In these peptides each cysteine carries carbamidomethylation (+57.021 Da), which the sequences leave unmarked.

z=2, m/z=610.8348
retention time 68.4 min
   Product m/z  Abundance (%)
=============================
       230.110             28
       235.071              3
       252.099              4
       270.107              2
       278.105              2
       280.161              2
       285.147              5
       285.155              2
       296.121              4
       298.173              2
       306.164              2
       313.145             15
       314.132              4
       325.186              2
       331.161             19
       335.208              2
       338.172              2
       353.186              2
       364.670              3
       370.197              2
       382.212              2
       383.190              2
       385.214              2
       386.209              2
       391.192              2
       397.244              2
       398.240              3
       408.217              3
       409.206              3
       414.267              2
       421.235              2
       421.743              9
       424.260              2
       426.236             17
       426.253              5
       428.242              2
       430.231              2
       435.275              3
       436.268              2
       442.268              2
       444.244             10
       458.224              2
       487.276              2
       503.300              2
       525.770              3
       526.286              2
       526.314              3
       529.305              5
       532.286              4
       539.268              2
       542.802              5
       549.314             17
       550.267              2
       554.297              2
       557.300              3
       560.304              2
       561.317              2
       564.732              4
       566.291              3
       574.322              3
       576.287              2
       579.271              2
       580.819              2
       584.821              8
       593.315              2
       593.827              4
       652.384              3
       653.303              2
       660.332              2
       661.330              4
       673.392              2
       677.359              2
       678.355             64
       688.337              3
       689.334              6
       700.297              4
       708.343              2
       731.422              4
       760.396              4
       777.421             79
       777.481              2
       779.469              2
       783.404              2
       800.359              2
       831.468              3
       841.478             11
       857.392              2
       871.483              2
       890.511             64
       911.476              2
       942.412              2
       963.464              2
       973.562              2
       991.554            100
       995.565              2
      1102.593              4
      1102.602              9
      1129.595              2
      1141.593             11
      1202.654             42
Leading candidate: unassigned
Measured neutral mass: 1219.655 Da

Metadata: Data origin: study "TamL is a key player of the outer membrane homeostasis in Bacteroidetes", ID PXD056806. Species: Flavobacterium johnsoniae. Sample conditions: medium: CYE medium. The proteins were cleaved with trypsin. The instrument was timsTOF Pro.